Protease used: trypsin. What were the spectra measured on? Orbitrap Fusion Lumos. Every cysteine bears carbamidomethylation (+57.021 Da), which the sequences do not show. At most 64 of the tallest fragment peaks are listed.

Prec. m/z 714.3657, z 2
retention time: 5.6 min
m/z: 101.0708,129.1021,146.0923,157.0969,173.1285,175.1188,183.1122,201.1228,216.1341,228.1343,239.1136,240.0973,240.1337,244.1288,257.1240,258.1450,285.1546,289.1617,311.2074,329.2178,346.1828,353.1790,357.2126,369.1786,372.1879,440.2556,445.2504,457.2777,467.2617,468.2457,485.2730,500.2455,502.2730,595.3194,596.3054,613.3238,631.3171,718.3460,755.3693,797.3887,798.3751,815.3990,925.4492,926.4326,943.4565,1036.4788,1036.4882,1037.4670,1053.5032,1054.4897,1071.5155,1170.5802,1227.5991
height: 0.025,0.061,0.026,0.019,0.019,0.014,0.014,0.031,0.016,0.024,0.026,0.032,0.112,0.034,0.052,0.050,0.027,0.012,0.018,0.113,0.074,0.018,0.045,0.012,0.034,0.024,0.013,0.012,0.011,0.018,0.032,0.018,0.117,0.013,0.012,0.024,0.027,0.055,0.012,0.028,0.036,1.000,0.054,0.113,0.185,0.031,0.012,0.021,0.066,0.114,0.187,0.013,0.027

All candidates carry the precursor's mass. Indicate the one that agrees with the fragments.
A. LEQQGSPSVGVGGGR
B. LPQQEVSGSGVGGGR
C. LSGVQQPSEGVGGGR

It is C, LSGVQQPSEGVGGGR.

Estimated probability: 99%
Peak assignments:
101.0708  imm(Q)
129.1021  GV-CO internal
157.0969  GV internal
173.1285  a2
175.1188  y1
183.1122  b2-H2O
201.1228  b2
228.1343  VQ internal
240.1337  b3-H2O
244.1288  SGV internal
257.1240  QQ internal
258.1450  b3
285.1546  GVQ internal
289.1617  y3
329.2178  a4
346.1828  y4
357.2126  b4
372.1879  SGVQ internal
445.2504  y5
457.2777  a5
467.2617  b5-H2O
468.2457  b5-NH3
485.2730  b5
502.2730  y6
595.3194  b6-H2O
596.3054  b6-NH3
613.3238  b6
631.3171  y7
718.3460  y8
797.3887  y9-H2O
798.3751  y9-NH3
815.3990  y9
925.4492  y10-H2O
926.4326  y10-NH3
943.4565  y10
1053.5032  y11-H2O
1054.4897  y11-NH3
1071.5155  y11
1170.5802  y12
1227.5991  y13